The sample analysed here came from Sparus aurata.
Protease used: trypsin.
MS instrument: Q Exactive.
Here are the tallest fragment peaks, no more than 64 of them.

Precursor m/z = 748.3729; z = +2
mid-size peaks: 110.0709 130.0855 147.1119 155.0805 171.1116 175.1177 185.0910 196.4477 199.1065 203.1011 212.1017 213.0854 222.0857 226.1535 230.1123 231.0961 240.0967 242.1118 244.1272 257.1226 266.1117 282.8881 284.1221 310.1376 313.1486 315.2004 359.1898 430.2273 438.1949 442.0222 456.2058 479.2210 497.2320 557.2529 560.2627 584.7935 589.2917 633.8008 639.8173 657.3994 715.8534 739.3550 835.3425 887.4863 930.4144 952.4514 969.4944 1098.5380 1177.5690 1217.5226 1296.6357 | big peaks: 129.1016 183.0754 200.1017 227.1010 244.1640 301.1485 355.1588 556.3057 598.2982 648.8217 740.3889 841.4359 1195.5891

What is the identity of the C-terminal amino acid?
K = lysine.

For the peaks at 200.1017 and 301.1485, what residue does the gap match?
They sit 101.0468 apart, and that matches threonine (T) (residue mass 101.0477).

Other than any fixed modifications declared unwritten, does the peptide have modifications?
No, none to report.

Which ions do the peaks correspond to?
147.1119 = y1 +K, 244.1640 = y2 +P, 315.2004 = y3 +A, 556.3057 = y6 +PGS, 740.3889 = y8 +PS, 841.4359 = y9 +T, 969.4944 = y10 +Q, 1098.5380 = y11 +E, 1195.5891 = y12 +P, 598.2982 = y12++, 1296.6357 = y13 +T, 648.8217 = y13++, 200.1017 = b2 +AQ, 301.1485 = b3 +T, 129.1016 = y1-H2O, 130.0855 = y1-NH3, 226.1535 = y2-H2O, 1177.5690 = y12-H2O, 589.2917 = y12-H2O++, 639.8173 = y13-H2O++, 183.0754 = b2-NH3, 284.1221 = b3-NH3, 155.0805 = internal PG, 171.1116 = internal TP-CO, 185.0910 = internal PS, 199.1065 = internal TP, 212.1017 = internal QT-H2O, 227.1010 = internal PE, 230.1123 = internal QT, 242.1118 = internal SPG, 313.1486 = internal PGSA, 355.1588 = internal PEQ, 456.2058 = internal QTPE, 497.2320 = internal PSPGSA

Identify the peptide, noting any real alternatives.
AQTPEQTPSPGSAPK
Conf.: 0.99

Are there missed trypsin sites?
No site was missed.

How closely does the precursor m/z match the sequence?
Using the theoretical m/z of 748.3730, one obtains an error of -0.1 ppm.

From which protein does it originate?
Microtubule-associated protein futsch-like (LOC115570066, A0A671YP83), residues 1866 to 1880.